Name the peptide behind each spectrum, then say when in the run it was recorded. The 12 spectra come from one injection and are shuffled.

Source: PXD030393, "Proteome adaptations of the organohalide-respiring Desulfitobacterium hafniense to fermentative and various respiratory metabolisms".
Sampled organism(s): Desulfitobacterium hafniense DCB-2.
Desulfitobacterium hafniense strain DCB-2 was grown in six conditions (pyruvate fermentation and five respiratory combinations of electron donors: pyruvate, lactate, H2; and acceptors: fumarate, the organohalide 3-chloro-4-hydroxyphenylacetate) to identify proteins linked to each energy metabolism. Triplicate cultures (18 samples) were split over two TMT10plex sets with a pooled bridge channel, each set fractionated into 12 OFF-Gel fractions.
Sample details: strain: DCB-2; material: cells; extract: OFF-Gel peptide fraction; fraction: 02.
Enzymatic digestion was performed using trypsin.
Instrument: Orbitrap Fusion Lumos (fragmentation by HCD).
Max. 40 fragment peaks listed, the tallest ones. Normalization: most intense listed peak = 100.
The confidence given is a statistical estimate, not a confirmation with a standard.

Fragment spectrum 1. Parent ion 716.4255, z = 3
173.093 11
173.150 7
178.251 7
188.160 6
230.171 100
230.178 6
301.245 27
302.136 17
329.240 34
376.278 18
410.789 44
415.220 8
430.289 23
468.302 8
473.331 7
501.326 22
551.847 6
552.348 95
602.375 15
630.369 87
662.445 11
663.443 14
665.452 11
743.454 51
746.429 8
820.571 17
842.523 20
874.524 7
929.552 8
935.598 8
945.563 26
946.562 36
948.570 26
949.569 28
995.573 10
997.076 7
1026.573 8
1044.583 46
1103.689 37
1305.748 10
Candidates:
#1 (tmt)-VTAELVSDPADSK(tmt)K(tmt): secure
What each peak is: 173.09 int(TA), 230.17 intact tag, 301.25 a1, 302.14 int(TAE), 329.24 b1, 376.28 y1, 410.79 y3++, 415.22 int(TAEL), 430.29 b2, 468.30 y4++, 473.33 a3, 501.33 b3, 552.35 y6++, 602.38 a4, 630.37 b4, 743.45 b5, 820.57 y3, 842.52 b6, 929.55 b7, 935.60 y4, 1026.57 b8-H2O, 1044.58 b8, 1103.69 y6, 1305.75 y8
Elution time: 78.5 minutes

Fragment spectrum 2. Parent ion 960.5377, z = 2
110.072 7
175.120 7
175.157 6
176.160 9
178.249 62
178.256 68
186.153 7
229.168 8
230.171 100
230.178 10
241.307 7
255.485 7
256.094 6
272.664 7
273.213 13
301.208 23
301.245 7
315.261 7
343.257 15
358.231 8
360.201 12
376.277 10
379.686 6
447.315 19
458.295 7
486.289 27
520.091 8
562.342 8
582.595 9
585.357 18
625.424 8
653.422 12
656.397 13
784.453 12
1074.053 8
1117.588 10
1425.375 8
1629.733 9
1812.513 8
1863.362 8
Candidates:
#1 (tmt)-AGGAVAQAFDQIDK(tmt)A: secure
What each peak is: 230.17 intact tag, 273.21 a1, 301.21 b1, 358.23 b2, 447.32 y2, 458.30 a4, 486.29 b4, 562.34 y3, 585.36 b5, 656.40 b6, 784.45 b7, 1117.59 b10
Elution time: 91.4 minutes

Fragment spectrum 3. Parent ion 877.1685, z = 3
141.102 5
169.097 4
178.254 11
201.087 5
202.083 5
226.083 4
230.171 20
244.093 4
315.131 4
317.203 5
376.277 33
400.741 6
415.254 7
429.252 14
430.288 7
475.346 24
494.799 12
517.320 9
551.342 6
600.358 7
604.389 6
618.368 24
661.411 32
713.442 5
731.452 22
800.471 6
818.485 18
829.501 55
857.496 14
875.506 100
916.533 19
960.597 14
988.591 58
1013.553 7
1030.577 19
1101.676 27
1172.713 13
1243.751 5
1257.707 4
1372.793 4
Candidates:
#1 (tmt)-SISTLSGILAAENLNSPAGEVK(tmt): secure
What each peak is: 141.10 int(PA-CO), 169.10 int(PA), 201.09 int(AE), 202.08 int(NS), 226.08 int(EN-H2O), 230.17 intact tag, 244.09 int(EN), 315.13 int(AEN), 317.20 b1, 376.28 y1, 415.25 y6++, 430.29 b2, 475.35 y2, 517.32 b3, 600.36 b4-H2O, 604.39 y3, 618.37 b4, 661.41 y4, 713.44 b5-H2O, 731.45 b5, 800.47 b6-H2O, 818.49 b6, 829.50 y6, 857.50 b7-H2O, 875.51 b7, 916.53 y7, 960.60 a8, 988.59 b8, 1013.55 y8-NH3, 1030.58 y8, 1101.68 b9, 1172.71 b10, 1243.75 b11, 1257.71 y10, 1372.79 b12
Elution time: 111.8 minutes

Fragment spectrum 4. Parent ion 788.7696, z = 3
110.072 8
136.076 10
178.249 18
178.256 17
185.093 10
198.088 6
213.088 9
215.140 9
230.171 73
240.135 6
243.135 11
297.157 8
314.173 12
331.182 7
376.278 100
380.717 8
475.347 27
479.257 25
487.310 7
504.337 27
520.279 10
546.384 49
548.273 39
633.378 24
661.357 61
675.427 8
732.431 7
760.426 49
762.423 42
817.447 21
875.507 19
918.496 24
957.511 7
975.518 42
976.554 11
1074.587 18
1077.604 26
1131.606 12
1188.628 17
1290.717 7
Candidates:
#1 (tmt)-ASC(cam)IVGTGVGGVTTLEQ(deam)QK(tmt): secure
What each peak is: 215.14 int(TL), 230.17 intact tag, 243.14 int(LE), 376.28 y1, 487.31 y2-NH3, 504.34 y2, 520.28 a3, 548.27 b3, 633.38 y3, 661.36 b4, 732.43 a5, 760.43 b5, 762.42 y4, 817.45 b6, 875.51 y5, 918.50 b7, 957.51 b8-H2O, 975.52 b8, 976.55 y6, 1074.59 b9, 1077.60 y7, 1131.61 b10, 1188.63 b11, 1290.72 y10
Elution time: 91.6 minutes

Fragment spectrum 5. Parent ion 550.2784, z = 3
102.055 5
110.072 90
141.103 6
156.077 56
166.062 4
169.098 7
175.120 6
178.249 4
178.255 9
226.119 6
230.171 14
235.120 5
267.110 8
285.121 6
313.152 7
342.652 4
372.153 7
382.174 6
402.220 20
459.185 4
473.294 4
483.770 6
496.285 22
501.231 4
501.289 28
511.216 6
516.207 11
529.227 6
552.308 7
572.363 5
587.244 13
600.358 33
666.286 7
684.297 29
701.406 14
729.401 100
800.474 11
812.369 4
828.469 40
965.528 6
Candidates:
#1 (tmt)-GDVVEVHPAGSSEH: secure
What each peak is: 102.06 Imm-E, 110.07 Imm-H, 141.10 int(PA-CO), 156.08 y1, 169.10 int(PA), 226.12 int(PAG), 230.17 intact tag, 235.12 int(HP), 267.11 y2-H2O, 285.12 y2, 313.15 int(PAGS), 342.65 y7++, 372.15 y3, 402.22 b2, 459.19 y4, 473.29 a3, 501.29 b3, 516.21 y5, 529.23 int(PAGSSE), 572.36 a4, 587.24 y6, 600.36 b4, 666.29 y7-H2O, 684.30 y7, 701.41 a5, 729.40 b5, 800.47 a6, 828.47 b6, 965.53 b7
Elution time: 56.8 minutes

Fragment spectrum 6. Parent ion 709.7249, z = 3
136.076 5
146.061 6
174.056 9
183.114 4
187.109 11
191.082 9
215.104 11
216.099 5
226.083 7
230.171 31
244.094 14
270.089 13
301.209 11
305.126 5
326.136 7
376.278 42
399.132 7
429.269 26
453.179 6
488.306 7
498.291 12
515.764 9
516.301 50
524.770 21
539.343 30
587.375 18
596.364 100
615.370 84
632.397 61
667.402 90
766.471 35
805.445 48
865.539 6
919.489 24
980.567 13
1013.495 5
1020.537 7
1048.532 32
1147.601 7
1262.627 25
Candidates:
#1 (tmt)-AQSVW(kyn)NEVDVVAGYK(tmt): probable
What each peak is: 136.08 Imm-Y, 187.11 int(SV), 215.10 int(VD), 216.10 int(QS), 226.08 int(NE-H2O), 230.17 intact tag, 244.09 int(NE), 301.21 b1, 305.13 int(W(kyn)N), 376.28 y1, 429.27 b2, 488.31 a3, 498.29 b3-H2O, 516.30 b3, 539.34 y2, 587.38 a4, 596.36 y3, 615.37 b4, 667.40 y4, 766.47 y5, 805.45 b5, 865.54 y6, 919.49 b6, 980.57 y7, 1020.54 a7, 1048.53 b7, 1147.60 b8, 1262.63 b9
Elution time: 100.2 minutes

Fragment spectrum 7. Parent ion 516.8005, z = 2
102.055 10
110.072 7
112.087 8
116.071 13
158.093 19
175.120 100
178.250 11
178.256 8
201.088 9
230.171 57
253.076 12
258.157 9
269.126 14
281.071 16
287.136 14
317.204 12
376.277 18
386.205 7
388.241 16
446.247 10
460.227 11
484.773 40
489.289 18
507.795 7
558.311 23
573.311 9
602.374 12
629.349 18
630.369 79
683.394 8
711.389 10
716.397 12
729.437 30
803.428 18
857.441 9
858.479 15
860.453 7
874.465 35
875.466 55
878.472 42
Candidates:
#1 (tmt)-SAELVER: probable
What each peak is: 102.06 Imm-E, 112.09 Imm-R-NH3, 158.09 y1-NH3, 175.12 y1, 230.17 intact tag, 287.14 y2-NH3, 317.20 b1, 386.21 y3-NH3, 388.24 b2, 489.29 a3, 507.80 prec-H2O++, 602.37 a4, 630.37 b4, 716.40 y6, 729.44 b5, 858.48 b6
Elution time: 57.2 minutes

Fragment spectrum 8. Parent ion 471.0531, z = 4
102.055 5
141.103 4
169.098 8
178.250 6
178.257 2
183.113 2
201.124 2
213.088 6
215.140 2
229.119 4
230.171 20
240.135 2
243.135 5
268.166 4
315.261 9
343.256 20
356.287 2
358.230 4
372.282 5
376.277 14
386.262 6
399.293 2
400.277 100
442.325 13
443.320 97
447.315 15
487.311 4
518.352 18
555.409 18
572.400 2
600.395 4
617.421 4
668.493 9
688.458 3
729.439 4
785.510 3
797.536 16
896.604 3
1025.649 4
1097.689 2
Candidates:
#1 (tmt)-IVLLEVEAPAVAAK(tmt): secure
What each peak is: 102.06 Imm-E, 230.17 intact tag, 240.14 int(APA), 268.17 int(PAV), 315.26 a1, 343.26 b1, 376.28 y1, 442.33 b2, 447.32 y2, 518.35 y3, 555.41 b3, 600.40 y4-NH3, 617.42 y4, 668.49 b4, 688.46 y5, 785.51 y6, 797.54 b5, 896.60 b6, 1025.65 b7
Elution time: 114.1 minutes

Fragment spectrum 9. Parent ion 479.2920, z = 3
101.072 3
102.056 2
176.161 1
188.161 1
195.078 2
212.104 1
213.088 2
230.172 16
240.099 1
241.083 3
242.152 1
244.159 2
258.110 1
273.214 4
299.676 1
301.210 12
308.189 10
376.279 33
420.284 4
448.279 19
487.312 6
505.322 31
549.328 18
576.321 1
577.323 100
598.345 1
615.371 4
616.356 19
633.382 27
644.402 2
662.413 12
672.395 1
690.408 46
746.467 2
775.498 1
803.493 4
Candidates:
#1 (tmt)-AFELIQEK(tmt): secure
What each peak is: 101.07 Imm-Q, 102.06 Imm-E, 230.17 intact tag, 240.10 int(QE-H2O), 242.15 int(IQ), 244.16 y2-H2O++, 258.11 int(QE), 273.21 a1, 301.21 b1, 308.19 y3-H2O++, 376.28 y1, 420.28 a2, 448.28 b2, 487.31 y2-H2O, 505.32 y2, 549.33 a3, 577.32 b3, 615.37 y3-H2O, 616.36 y3-NH3, 633.38 y3, 662.41 a4, 672.40 b4-H2O, 690.41 b4, 746.47 y4, 775.50 a5, 803.49 b5
Elution time: 93.2 minutes

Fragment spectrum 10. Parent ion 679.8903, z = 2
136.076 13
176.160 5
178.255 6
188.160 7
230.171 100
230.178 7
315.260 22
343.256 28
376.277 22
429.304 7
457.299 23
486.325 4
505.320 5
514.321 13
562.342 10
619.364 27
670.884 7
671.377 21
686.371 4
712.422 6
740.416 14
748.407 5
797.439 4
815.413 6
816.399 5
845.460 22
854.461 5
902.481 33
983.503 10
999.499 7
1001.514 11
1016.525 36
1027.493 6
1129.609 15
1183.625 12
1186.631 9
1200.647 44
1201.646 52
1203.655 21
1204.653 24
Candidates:
#1 (tmt)-LNGPQ(deam)GGEK(tmt): secure
What each peak is: 230.17 intact tag, 315.26 a1, 343.26 b1, 376.28 y1, 429.30 a2, 457.30 b2, 486.33 a3, 505.32 y2, 514.32 b3, 562.34 y3, 619.36 y4, 670.88 prec-H2O++, 671.38 prec-NH3++, 712.42 a5, 740.42 b5, 748.41 y5, 797.44 b6, 845.46 y6, 854.46 b7, 902.48 y7, 983.50 b8, 999.50 y8-NH3, 1016.53 y8
Elution time: 62.1 minutes

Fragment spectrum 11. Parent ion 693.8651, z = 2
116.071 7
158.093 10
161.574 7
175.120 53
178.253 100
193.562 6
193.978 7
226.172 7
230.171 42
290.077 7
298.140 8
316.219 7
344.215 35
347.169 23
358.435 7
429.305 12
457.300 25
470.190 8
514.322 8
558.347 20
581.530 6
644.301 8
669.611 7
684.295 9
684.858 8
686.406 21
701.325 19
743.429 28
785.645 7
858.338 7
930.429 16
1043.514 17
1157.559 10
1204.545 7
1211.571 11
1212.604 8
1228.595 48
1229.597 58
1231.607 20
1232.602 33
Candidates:
#1 (tmt)-NLTQGPAEGN(deam)R: secure
What each peak is: 158.09 y1-NH3, 175.12 y1, 230.17 intact tag, 298.14 int(PAE), 316.22 a1, 344.22 b1, 347.17 y3, 429.31 a2, 457.30 b2, 470.19 int(PAEGN(deam)), 558.35 b3, 644.30 y6, 684.30 y7-NH3, 684.86 prec-H2O++, 686.41 b4, 701.33 y7, 743.43 b5, 930.43 y9, 1043.51 y10, 1212.60 b10
Elution time: 54.7 minutes

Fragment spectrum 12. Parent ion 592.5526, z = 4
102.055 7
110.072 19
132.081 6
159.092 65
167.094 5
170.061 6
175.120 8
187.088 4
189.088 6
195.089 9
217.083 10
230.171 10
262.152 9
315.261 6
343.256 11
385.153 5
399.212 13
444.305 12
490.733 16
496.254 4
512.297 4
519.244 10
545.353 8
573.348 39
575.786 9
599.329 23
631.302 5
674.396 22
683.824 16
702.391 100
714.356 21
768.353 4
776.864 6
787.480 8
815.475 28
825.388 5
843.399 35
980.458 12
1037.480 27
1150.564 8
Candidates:
#1 (tmt)-ITEEIWSELGHEDSIHSR: secure
What each peak is: 102.06 Imm-E, 110.07 Imm-H, 159.09 Imm-W, 167.09 int(GH-CO), 175.12 y1, 189.09 int(SE-CO), 195.09 int(GH), 217.08 int(SE), 230.17 intact tag, 262.15 y2, 315.26 a1, 343.26 b1, 399.21 y3, 444.31 b2, 490.73 y8++, 512.30 y4, 519.24 y9++, 545.35 a3, 573.35 b3, 575.79 y10++, 599.33 y5, 631.30 y11-H2O++, 674.40 a4, 683.82 y12++, 702.39 b4, 714.36 y6, 768.35 y13-NH3++, 776.86 y13++, 787.48 a5, 815.48 b5, 825.39 y7-H2O, 843.40 y7, 980.46 y8, 1037.48 y9, 1150.56 y10
Elution time: 96.9 minutes